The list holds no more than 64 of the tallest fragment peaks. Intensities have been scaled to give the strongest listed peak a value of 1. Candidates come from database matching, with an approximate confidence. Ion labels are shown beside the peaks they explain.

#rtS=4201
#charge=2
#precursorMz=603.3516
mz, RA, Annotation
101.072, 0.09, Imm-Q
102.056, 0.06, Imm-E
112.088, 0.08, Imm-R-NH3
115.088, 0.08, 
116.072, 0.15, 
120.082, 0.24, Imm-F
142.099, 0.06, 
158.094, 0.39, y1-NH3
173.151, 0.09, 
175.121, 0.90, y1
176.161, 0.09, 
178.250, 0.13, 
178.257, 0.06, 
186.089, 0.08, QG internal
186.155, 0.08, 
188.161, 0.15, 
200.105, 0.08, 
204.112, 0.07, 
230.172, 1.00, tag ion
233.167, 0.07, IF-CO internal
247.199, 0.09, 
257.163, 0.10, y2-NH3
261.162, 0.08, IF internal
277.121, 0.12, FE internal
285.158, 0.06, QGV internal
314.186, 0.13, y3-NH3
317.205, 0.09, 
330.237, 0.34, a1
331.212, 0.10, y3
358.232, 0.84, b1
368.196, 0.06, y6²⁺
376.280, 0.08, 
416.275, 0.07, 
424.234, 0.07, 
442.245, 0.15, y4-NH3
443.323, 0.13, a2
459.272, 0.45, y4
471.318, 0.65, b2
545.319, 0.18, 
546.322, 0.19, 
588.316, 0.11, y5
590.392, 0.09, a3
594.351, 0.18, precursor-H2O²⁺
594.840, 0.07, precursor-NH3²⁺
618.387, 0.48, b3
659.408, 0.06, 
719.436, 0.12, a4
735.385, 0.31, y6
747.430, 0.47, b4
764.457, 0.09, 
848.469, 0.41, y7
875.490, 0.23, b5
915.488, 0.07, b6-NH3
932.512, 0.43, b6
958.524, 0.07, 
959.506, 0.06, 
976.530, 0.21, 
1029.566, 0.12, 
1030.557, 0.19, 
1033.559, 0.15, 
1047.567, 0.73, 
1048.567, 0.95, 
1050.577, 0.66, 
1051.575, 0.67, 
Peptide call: (tmt)-QIFEQGVR [99%]
Mods: a TMT 6/10/11-plex tag on the N-terminus
Chemical formula: C51[13C]4H89N14[15N]O15
Calculated monoisotopic mass: 1204.6767 Da
Bond coverage: 7 of 7
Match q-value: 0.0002
Protein: DUF1934 domain-containing protein (Dhaf_4847, B8G0A6)
Location: 76-83
Protein's organism: Desulfitobacterium hafniense
Observed mass: 1204.689 Da

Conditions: The sample was sourced from Desulfitobacterium hafniense DCB-2. Digestion of the proteins employed trypsin. Acquired on Orbitrap Fusion Lumos with HCD.